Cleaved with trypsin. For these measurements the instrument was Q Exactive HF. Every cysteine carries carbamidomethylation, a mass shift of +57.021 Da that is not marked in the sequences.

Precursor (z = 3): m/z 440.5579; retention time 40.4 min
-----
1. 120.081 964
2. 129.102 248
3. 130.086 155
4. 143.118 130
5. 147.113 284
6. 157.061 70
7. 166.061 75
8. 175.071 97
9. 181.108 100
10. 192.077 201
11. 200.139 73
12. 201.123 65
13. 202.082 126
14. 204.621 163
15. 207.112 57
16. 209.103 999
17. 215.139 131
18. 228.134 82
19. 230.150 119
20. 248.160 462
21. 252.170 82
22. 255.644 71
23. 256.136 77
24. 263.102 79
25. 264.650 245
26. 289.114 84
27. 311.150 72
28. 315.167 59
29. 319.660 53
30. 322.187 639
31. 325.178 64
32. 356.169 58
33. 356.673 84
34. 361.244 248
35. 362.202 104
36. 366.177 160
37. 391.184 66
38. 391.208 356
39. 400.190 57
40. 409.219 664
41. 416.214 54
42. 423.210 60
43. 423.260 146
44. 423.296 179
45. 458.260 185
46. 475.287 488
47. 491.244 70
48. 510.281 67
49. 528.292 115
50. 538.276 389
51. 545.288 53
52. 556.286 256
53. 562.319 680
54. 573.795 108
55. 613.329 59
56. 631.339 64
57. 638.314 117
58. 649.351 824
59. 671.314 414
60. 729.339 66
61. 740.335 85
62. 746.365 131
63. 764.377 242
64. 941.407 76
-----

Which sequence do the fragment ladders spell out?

The precursor ion at m/z 440.5579 carries charge 3+, so its neutral mass is 1318.652 Da.

y-ion series, C-terminus onward, starting at 19.018 (water plus a proton):
y1 147.113: +128.095 = K
y2 248.160: +101.047 = T
y3 361.244: +113.084 = L/I
y4 475.287: +114.043 = N
y5 562.319: +87.032 = S
y6 649.351: +87.032 = S
y7 764.377: +115.026 = D
MH+ - last y ion: 555.28 = a gap, left open

For the b series, read from the N-terminus and start from a proton (1.007):
b2 209.103: +208.096 = possibly A + H (order not shown)
b3 322.187: +113.084 = L/I
b4 409.219: +87.032 = S
b5 556.286: +147.067 = F
b6 671.314: +115.028 = D

From these steps alone: [208.096 Da]LSFDSSNLTK. Mass does not tell L from I, so L stands for either.

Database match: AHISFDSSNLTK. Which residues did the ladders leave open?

- AH: calculated 208.096, observed 208.096
The whole peptide comes to 1318.652 Da, against 1318.652 measured.

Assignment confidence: 99%
Fragment assignments:
| m/z | ion |
|---|---|
| 147.113 | y1 |
| 248.160 | y2 |
| 361.244 | y3 |
| 475.287 | y4 |
| 562.319 | y5 |
| 649.351 | y6 |
| 325.178 | y6(2+) |
| 764.377 | y7 |
| 209.103 | b2 |
| 322.187 | b3 |
| 409.219 | b4 |
| 556.286 | b5 |
| 671.314 | b6 |
| 129.102 | y1-18 |
| 130.086 | y1-17 |
| 230.150 | y2-18 |
| 458.260 | y4-17 |
| 545.288 | y5-17 |
| 631.339 | y6-18 |
| 746.365 | y7-18 |
| 391.208 | b4-18 |
| 538.276 | b5-18 |
| 740.335 | b7-18 |
| 941.407 | b9-18 |
| 181.108 | a2 |
| 528.292 | a5 |
| 157.061 | internal-SS-18 |
| 175.071 | internal-SS |
| 200.139 | internal-NL-28 |
| 201.123 | internal-IS |
| 202.082 | internal-SN |
| 215.139 | internal-LT |
| 228.134 | internal-NL |
| 263.102 | internal-FD |
| 289.114 | internal-SSN |
| 315.167 | internal-SNL |
| 416.214 | internal-SNLT |
| 120.081 | immonium F |